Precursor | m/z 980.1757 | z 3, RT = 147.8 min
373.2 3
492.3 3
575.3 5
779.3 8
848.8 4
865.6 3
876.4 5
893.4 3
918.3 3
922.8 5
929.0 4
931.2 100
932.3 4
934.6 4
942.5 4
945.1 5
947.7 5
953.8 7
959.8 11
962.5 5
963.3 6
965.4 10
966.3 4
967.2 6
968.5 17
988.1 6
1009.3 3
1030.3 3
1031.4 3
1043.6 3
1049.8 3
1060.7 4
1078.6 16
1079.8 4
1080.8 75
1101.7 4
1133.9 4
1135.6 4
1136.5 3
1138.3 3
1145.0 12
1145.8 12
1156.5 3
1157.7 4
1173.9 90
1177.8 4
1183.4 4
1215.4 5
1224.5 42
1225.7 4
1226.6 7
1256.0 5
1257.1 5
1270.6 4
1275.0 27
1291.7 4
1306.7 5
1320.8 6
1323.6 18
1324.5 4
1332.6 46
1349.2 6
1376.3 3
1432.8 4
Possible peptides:
1) (cam)-AFDTTGEWLPQETLDTIKEYLIAVK (0.35)
Observed mass: 2937.505 Da
Peak labels: y16^2 (931.2) | y20^2 (1173.9) | y18^2 (1080.8) | y23^2 (1332.6) | y21^2 (1224.5) | y22^2 (1275.0) | y23-H2O^2 or y23-NH3^2 (1323.6) | b9 (1078.6) | y19^2 (1145.0) | b8 (965.4) | b7 (779.3) | b5-H2O (575.3) | b8 iso1 (966.3) | y10 (1177.8) | b3-H2O (373.2) | b4 (492.3)

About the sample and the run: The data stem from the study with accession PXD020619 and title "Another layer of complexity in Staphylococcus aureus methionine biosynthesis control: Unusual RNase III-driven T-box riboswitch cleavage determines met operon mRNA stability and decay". Organism: Staphylococcus aureus subsp. aureus str. Newman. The peptides result from digestion with trypsin. Fragmentation: CID. Fragment m/z values are accurate only to about 0.5.